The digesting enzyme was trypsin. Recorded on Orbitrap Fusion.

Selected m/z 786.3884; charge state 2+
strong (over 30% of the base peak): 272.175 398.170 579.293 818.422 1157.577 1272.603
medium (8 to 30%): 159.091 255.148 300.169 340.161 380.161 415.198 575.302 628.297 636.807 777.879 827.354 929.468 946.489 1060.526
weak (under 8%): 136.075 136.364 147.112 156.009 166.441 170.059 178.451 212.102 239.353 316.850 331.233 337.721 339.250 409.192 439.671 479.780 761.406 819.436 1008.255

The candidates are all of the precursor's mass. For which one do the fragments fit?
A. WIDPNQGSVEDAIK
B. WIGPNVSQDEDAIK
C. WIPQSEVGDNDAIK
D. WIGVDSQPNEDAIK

Which one? A, WIDPNQGSVEDAIK.

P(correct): 99%
Fragment matches:
mz,ion
147.112,y1
331.233,y3
575.302,y5
761.406,y7
818.422,y8
946.489,y9
1060.526,y10
1157.577,y11
579.293,y11++
1272.603,y12
636.807,y12++
300.169,b2
415.198,b3
929.468,y9-NH3
628.297,y12-NH3++
272.175,a2
777.879,parent-NH3++
212.102,internal PN
340.161,internal PNQ
159.091,immonium W